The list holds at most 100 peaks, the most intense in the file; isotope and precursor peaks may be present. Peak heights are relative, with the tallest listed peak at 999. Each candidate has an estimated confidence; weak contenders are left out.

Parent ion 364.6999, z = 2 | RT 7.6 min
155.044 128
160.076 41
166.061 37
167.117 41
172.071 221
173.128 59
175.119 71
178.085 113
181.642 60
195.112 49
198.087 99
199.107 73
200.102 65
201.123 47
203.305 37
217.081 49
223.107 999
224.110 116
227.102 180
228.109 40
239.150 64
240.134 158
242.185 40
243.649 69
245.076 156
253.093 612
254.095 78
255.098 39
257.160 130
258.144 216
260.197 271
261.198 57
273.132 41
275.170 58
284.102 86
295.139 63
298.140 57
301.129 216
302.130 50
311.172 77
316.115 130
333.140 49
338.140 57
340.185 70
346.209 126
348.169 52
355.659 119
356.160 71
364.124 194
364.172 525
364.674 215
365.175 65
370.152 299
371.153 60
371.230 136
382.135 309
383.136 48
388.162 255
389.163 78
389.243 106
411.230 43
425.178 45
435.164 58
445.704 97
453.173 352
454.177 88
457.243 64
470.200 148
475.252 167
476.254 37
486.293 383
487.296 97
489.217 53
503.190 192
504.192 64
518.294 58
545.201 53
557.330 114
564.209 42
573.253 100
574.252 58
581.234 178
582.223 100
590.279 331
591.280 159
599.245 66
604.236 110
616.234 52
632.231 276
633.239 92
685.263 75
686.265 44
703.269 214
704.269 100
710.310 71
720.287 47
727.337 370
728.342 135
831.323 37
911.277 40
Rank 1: GNAPELK, fairly confident
Elemental formula: C31H53N9O11 | Calculated mass: 727.3865 Da | Mass error: -1.7 ppm | Protein match: Vacuolar protein sorting-associated protein 41 (VPS41, P38959) | Protein's organism: Saccharomyces cerevisiae | Observed mass: 727.385 Da | Order not shown by the fragments: G1-N2, L6-K7
Annotated peaks: 486.293 = y4, 260.197 = y2, 172.071 = b2, 371.230 = y3-18, 155.044 = b2-17, 557.330 = y5, 389.243 = y3, 487.296 = y4+i, 243.649 = y4^2, 261.198 = y2+i, 242.185 = y2-18

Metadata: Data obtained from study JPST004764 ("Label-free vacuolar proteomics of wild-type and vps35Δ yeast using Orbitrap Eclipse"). Origin (species): Saccharomyces cerevisiae. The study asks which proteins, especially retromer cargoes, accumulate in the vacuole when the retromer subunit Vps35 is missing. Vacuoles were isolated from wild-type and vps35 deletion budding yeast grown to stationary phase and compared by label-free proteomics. Vacuole isolation from stationary-phase cells; digestion with the Preomics iST kit; label-free DDA on an Orbitrap Eclipse with FAIMS (-45/-65 V); Proteome Discoverer search against UniProt yeast, 1% FDR. Conditions of this sample: strain: BY4741; material: isolated vacuoles; genotype: wild type; time: stationary phase. Proteolytic enzyme: trypsin. The peptide ions were fragmented by HCD; the mass spectrometer was Orbitrap Eclipse.